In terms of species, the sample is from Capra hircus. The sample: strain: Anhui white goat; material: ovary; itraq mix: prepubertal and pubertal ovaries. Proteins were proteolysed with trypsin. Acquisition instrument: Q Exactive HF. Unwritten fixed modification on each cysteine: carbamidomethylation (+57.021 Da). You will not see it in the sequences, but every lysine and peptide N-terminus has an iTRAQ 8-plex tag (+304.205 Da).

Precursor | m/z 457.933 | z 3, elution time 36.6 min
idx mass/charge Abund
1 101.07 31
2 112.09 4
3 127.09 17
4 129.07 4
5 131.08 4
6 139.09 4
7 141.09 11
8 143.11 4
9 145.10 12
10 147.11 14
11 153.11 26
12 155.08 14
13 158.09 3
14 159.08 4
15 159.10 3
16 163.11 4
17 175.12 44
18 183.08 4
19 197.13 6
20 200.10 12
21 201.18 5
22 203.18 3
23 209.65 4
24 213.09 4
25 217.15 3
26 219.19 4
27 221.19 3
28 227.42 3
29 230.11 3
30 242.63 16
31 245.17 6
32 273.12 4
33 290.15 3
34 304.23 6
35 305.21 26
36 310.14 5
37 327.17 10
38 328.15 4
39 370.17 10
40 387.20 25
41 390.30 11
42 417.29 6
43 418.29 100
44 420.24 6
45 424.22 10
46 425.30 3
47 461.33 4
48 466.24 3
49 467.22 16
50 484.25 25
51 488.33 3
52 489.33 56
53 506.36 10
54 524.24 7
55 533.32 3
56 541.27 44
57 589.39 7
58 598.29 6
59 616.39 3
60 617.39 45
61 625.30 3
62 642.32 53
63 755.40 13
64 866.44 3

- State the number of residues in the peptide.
  10 residues long.

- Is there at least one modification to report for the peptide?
  No modification to report.

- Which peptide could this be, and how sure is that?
  IAQITGPPDR
Confidence: 0.99

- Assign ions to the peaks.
  175.12,y1
290.15,y2
387.20,y3
484.25,y4
242.63,y4^2
541.27,y5
642.32,y6
755.40,y7
418.29,b1
489.33,b2
617.39,b3
158.09,y1-17
273.12,y2-17
370.17,y3-17
466.24,y4-18
467.22,y4-17
524.24,y5-17
625.30,y6-17
866.44,y8-17
390.30,a1
461.33,a2
589.39,a3
127.09,GP-28 internal
131.08,TG-28 internal
155.08,GP internal
159.08,TG internal
200.10,AQ internal
213.09,PD internal
310.14,PPD internal
101.07,imm(Q)
112.09,imm(R-17)

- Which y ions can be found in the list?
  y1, y2, y3, y4, y5, y6 and y7.

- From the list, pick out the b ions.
  b1, b2 and b3.